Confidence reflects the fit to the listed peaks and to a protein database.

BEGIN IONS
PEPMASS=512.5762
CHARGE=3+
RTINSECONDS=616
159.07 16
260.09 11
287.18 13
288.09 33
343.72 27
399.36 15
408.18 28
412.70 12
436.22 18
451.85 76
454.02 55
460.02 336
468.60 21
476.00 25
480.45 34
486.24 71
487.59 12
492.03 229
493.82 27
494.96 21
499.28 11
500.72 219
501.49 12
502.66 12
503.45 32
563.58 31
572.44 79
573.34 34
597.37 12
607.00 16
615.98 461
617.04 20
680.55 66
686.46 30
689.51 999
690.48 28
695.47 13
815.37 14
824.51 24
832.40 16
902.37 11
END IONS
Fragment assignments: nothing assigned
Leading candidate: none found
Neutral mass: 1534.707 Da

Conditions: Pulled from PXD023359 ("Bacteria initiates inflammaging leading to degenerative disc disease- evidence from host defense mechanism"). In terms of species, the sample is from Homo sapiens. Recorded for this sample: clinical group: degenerated disc. The peptides come from proteins digested with trypsin. Fragmentation by CID; spectra measured on LTQ Orbitrap Velos. Fragment masses are of low resolution, good to about 0.5 m/z.